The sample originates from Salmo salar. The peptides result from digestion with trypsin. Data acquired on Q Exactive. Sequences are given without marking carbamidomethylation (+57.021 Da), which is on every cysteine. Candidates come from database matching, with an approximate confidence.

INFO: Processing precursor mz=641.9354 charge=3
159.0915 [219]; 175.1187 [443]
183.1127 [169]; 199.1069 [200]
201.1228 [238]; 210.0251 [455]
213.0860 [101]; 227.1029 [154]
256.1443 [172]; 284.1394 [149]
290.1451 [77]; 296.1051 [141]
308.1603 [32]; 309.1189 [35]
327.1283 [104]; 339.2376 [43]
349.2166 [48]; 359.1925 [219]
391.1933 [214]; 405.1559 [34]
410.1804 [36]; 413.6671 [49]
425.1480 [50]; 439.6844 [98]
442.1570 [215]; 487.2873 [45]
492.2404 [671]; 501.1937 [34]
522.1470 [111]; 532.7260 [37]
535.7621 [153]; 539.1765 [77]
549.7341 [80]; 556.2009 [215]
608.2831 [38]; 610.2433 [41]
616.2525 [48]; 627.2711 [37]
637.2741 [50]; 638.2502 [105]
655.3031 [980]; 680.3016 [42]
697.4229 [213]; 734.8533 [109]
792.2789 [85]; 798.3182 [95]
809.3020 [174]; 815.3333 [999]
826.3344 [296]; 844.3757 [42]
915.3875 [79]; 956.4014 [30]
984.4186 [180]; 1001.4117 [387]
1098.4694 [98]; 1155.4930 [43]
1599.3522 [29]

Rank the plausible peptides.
{"NPDNDVNGPWCYTTDR": "99%"}

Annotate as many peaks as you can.
159.0915 (W immonium), 175.1187 (y1), 213.0860 (internal-PD), 256.1443 (internal-PW-CO), 284.1394 (internal-PW), 290.1451 (y2), 309.1189 (b3-H2O), 327.1283 (b3), 391.1933 (y3), 425.1480 (internal-CYT), 442.1570 (internal-PDND), 492.2404 (y4), 501.1937 (internal-GPWC), 539.1765 (b5-NH3), 549.7341 (y8²⁺), 556.2009 (b5), 655.3031 (y5), 809.3020 (b8-NH3), 815.3333 (y6), 826.3344 (b8), 1001.4117 (y7), 1098.4694 (y8), 1155.4930 (y9)

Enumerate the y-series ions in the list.
y1, y2, y3, y4, y5, y6, y7, y8 and y9.